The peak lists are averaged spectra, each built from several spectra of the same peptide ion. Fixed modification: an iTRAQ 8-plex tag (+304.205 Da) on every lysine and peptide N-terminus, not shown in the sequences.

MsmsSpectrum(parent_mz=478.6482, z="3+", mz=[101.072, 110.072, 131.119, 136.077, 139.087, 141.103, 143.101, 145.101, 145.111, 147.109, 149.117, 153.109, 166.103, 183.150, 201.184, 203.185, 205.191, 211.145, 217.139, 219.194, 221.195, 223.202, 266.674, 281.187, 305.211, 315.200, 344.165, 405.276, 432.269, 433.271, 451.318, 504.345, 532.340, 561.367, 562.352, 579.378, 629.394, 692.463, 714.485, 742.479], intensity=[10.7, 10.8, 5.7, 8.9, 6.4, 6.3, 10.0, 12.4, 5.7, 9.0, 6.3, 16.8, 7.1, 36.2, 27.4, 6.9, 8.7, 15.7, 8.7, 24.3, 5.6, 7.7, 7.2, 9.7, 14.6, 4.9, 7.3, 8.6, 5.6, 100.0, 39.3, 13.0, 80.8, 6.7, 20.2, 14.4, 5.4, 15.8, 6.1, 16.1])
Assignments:
451.32: y(1)+ +K
579.38: y(2)+ +Q
692.46: y(3)+ +L
433.27: b(1)+ +Q
532.34: b(2)+ +V
629.39: b(3)+ +P
742.48: b(4)+ +I
561.37: y(2)-H2O+
562.35: y(2)-NH3+
405.28: a(1)+
504.35: a(2)+
714.49: a(4)+
183.15: internal PI-CO
211.15: internal PI
101.07: imm Q
305.21: tag ion
Best candidate: QVPILQK [very high]
Mods: only the fixed ones; From protein: Glutaredoxin 2 (grxB, P0AC59); Residues: 47-53; Organism: Escherichia coli; Order taken from the database: none

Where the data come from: The sample was taken from Escherichia coli. The technique used to fragment the peptides was HCD.